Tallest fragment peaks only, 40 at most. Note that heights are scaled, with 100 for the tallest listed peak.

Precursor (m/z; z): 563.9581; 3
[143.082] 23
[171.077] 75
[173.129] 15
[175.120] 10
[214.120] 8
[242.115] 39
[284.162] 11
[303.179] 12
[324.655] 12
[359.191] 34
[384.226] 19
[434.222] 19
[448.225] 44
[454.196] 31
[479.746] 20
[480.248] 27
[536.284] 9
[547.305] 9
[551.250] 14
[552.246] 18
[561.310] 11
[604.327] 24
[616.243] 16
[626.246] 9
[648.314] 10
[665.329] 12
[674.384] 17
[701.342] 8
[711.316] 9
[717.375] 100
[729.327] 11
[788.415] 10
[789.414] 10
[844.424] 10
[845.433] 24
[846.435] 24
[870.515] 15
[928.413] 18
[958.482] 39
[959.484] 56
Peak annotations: 448.225 = y4, 561.310 = y5, 870.515 = y8, 626.246 = b7, 845.433 = prec²⁺
Sequence: GDP(+15.99)GP(+15.99)P(+15.99)GPPPVILP(+15.99)GMK
ID confidence: speculative, 25%
Not ruled out: GDP(+15.99)GP(+15.99)P(+15.99)GPPPVILPGM(+15.99)K [speculative, 5%]; something unlisted [fair, 70%]

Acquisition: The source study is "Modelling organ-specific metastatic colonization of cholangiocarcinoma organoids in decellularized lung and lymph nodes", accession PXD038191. The sample was sourced from Homo sapiens. Experimental condition: material: decellularized lung tissue. Protease for the digest: trypsin. Run on Orbitrap Fusion Lumos, fragmented with HCD.